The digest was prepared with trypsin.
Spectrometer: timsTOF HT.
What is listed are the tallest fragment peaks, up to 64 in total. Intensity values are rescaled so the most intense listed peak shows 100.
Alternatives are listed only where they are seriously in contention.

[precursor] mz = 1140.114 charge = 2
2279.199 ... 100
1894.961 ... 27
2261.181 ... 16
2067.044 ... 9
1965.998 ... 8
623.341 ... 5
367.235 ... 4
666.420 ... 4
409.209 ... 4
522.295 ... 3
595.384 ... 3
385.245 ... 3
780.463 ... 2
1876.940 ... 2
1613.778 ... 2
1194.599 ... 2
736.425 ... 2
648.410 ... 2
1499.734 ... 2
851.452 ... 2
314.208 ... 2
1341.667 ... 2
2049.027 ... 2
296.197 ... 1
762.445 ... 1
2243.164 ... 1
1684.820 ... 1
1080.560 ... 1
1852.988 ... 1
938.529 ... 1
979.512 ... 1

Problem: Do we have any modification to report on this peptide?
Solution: Modifications to report: none.

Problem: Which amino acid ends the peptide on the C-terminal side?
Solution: D = aspartate.

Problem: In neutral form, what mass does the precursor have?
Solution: The calculation (m/z − 1.00728) × 2 returns 2278.213 Da.

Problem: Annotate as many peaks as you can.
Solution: 409.209 -> y3 +FKD | 522.295 -> y4 +L | 623.341 -> y5 +T | 736.425 -> y6 +L | 851.452 -> y7 +D | 979.512 -> y8 +Q | 1080.560 -> y9 +T | 1194.599 -> y10 +N | 1341.667 -> y11 +F | 1499.734 -> y13 +GT | 1613.778 -> y14 +N | 1684.820 -> y15 +A | 1894.961 -> y17 +PL | 1965.998 -> y18 +A | 2067.044 -> y19 +T | 314.208 -> b3 +LVT | 385.245 -> b4 +A | 595.384 -> b6 +PL | 666.420 -> b7 +A | 780.463 -> b8 +N | 938.529 -> b10 +GT | 1876.940 -> y17-H2O | 2049.027 -> y19-H2O | 296.197 -> b3-H2O | 367.235 -> b4-H2O | 648.410 -> b7-H2O | 762.445 -> b8-H2O | 1852.988 -> b18-H2O | 2279.199 -> parent

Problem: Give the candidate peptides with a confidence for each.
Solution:
1) LVTAPLANGTFNTQDLTLFKD	0.99

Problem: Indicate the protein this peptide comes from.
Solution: Uncharacterized protein (D1631_05000, A0A3M7TE44), residues 498 to 518 (not unique: other genes encoding it, 1).

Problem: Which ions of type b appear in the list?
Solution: b3, b4, b6, b7, b8 and b10.

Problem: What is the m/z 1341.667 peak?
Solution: Identity of m/z 1341.667: y11 - the last 11 residues (FNTQDLTLFKD), charge 1+.